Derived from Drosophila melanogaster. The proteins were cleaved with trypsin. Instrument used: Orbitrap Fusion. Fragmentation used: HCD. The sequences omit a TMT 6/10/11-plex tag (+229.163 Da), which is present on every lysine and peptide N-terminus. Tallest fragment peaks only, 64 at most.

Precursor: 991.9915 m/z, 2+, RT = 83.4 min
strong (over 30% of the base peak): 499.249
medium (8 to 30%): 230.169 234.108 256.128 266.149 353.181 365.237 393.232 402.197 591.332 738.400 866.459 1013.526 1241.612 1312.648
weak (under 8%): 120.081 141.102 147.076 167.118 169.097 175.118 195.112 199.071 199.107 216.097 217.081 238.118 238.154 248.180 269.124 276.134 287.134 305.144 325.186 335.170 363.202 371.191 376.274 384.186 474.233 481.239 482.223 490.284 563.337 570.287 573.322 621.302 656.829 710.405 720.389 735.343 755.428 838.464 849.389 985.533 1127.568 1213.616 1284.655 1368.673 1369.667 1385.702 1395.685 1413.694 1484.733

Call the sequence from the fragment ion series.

The uncharged mass of the precursor at m/z 991.9915 (2+) is 1981.968 Da.

y series (read from the C-terminus; start 19.018, water plus a proton):
y1 147.076: +128.058 = Q
y2 234.108: +87.032 = S
y3 305.144: +71.036 = A
y4 402.197: +97.053 = P
y5 499.249: +97.052 = P
y6 570.287: +71.038 = A
MH+ - last y ion: 1412.69 = a stretch of undetermined residues

b ions in order from the N-terminus, measured from a proton (1.007):
b1 393.232: +392.225 = Y with the terminal +229.16
b2 490.284: +97.052 = P
b3 591.332: +101.048 = T
b4 738.400: +147.068 = F
b5 866.459: +128.059 = Q
b6 1013.526: +147.067 = F
b7 1127.568: +114.042 = N
b8 1241.612: +114.044 = N
b9 1312.648: +71.036 = A
b10 1413.694: +101.046 = T
b11 1484.733: +71.039 = A

The peptide in the match is YPTFQFNNATAPPASQ, at 1981.974 Da by calculation.

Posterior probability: 0.99
Peak identities: 120.081 = Imm-F, 141.102 = internal AP-CO, 147.076 = y1, 167.118 = internal PP-CO, 169.097 = internal AP, 195.112 = internal PP, 199.107 = internal PT, 216.097 = y2-H2O, 217.081 = y2-NH3, 230.169 = intact tag, 234.108 = y2, 238.118 = internal PAS-H2O, 256.128 = internal PAS, 266.149 = internal APP, 276.134 = internal FQ, 287.134 = y3-H2O, 305.144 = y3, 353.181 = internal PPAS, 365.237 = a1, 384.186 = y4-H2O, 393.232 = b1, 402.197 = y4, 474.233 = internal PTFQ, 481.239 = y5-H2O, 482.223 = y5-NH3, 490.284 = b2, 499.249 = y5, 563.337 = a3, 570.287 = y6, 573.322 = b3-H2O, 591.332 = b3, 621.302 = internal PTFQF, 710.405 = a4, 720.389 = b4-H2O, 735.343 = internal PTFQFN, 738.400 = b4, 838.464 = a5, 866.459 = b5, 985.533 = a6, 1013.526 = b6, 1127.568 = b7, 1213.616 = a8, 1241.612 = b8, 1284.655 = a9, 1312.648 = b9, 1385.702 = a10, 1395.685 = b10-H2O, 1413.694 = b10, 1484.733 = b11